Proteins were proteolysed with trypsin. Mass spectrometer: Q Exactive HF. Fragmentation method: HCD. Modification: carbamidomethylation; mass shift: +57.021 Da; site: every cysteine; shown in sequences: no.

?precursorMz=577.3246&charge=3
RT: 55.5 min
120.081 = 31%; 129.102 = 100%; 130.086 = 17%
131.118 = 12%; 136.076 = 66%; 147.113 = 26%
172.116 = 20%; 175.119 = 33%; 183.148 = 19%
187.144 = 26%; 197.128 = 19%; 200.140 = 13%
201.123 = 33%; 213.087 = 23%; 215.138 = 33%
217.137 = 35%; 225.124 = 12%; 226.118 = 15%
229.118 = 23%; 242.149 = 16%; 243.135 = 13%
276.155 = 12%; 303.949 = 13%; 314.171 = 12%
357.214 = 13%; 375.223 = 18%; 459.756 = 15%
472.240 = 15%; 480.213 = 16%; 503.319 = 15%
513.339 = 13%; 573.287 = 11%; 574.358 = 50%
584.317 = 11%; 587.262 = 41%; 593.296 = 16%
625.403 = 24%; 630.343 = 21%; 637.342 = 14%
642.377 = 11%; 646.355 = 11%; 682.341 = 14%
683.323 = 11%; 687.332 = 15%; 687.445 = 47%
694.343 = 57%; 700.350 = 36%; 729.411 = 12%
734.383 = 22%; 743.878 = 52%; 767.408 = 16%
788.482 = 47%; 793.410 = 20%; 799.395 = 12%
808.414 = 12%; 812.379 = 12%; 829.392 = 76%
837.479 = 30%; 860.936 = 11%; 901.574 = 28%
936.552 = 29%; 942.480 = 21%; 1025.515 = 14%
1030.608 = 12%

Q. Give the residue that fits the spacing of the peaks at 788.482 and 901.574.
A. The gap is 113.092, which matches leucine or isoleucine (L/I), residue mass 113.084.

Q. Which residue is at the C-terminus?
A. It is lysine (K).

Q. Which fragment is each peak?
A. 147.11 -> y1+; 276.16 -> y2+; 375.22 -> y3+; 503.32 -> y4+; 574.36 -> y5+; 687.45 -> y6+; 788.48 -> y7+; 901.57 -> y8+; 1030.61 -> y9+; 357.21 -> b3+; 472.24 -> b4+; 587.26 -> b5+; 700.35 -> b6+; 829.39 -> b7+; 942.48 -> b8+; 129.10 -> y1-H2O+; 130.09 -> y1-NH3+; 226.12 -> b2-H2O+; 682.34 -> b6-H2O+; 683.32 -> b6-NH3+; 1025.52 -> b9-H2O+

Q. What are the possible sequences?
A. KDIDDLELTLAKVEK
Reliability: 99%

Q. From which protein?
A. Myosin-2 (Myh2, G3UW82), residues 959 to 973 (not unique: other genes encoding it, 5).